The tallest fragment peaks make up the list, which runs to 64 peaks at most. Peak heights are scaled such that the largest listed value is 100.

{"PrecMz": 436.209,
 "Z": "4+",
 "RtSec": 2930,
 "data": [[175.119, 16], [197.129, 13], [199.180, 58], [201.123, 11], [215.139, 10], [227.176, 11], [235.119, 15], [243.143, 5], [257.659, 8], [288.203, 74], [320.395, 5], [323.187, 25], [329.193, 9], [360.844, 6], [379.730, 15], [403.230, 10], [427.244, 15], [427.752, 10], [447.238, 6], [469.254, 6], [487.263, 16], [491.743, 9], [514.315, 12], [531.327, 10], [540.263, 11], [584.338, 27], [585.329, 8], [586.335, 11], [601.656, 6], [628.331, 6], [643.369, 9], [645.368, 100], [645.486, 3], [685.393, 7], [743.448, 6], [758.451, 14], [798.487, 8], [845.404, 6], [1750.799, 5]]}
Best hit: ELGDFTPHDSEPGKGR, good
PTMs: none; Elemental formula: C74H112N22O27; Theoretical neutral mass: 1740.8067 Da; Matched intensity: 12%; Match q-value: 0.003; Order taken from the database: E1-T6, D9-E11, P12-G15
Annotated peaks:
175.119,y1
215.139,a2
257.659,y5^2
491.743,y9^2
514.315,y5
540.263,y10^2
845.404,y8

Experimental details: The sample was prepared from Mus musculus. Digestion was done with trypsin. Fragmentation was carried out by HCD, with Orbitrap Exploris 480 as the instrument.